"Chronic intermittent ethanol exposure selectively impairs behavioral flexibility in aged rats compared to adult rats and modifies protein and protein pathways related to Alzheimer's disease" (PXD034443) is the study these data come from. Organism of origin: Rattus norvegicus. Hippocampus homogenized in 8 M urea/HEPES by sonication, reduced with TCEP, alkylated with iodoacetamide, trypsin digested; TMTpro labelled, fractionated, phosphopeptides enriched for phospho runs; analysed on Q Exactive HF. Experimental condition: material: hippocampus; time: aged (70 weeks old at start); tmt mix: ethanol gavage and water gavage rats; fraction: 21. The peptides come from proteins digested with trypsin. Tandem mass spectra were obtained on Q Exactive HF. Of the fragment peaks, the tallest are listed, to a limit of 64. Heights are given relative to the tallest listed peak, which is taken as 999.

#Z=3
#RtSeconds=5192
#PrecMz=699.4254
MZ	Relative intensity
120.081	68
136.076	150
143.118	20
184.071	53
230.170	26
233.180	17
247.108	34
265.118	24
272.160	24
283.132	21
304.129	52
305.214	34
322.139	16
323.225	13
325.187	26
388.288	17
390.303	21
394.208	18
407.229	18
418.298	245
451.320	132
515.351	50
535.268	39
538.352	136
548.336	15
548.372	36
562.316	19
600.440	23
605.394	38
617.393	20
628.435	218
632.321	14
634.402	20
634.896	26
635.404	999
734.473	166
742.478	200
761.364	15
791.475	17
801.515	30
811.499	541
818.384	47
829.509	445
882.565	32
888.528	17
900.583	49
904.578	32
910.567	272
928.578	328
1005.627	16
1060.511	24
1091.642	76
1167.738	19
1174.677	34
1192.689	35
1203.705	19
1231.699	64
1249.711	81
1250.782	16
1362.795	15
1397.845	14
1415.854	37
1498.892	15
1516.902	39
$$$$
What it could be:
* (+304.21)-LPINSVYTGIVPSK(+304.21) (firm)
Mods: a TMTpro tag on the N-terminus and a TMTpro tag on K14 | Chemical formula: C85[13C]14H164N18[15N]4O26 | Monoisotopic mass: 2095.2538 Da | Intensity explained: 85% | Bond coverage: 13 of 13 | From protein: Mitochondrial antiviral-signaling protein (Mavs, Q66HG9) | Residues: 329-342 | Precursor neutral mass: 2095.254 Da | Residues whose order the peaks leave open: none
Peak annotations: imm. Y (136.076), internal YT-H2O (247.108), internal YT (265.118), internal TGI (272.160), internal YTG-H2O (304.129), tag ion (305.214), internal YTG (322.139), internal PIN (325.187), a(1) (390.303), b(1) (418.298), y(1) (451.320), b(2) (515.351), y(2) (538.352), a(3) (600.440), y(3)-H2O (617.393), b(3) (628.435), y(3) (635.404), y(4) (734.473), b(4) (742.478), a(5) (801.515), b(5)-H2O (811.499), b(5) (829.509), a(6) (900.583), y(6) (904.578), b(6)-H2O (910.567), b(6) (928.578), y(7) (1005.627), b(7) (1091.642), b(8)-H2O (1174.677), b(8) (1192.689), b(9)-H2O (1231.699), b(9) (1249.711), b(10) (1362.795)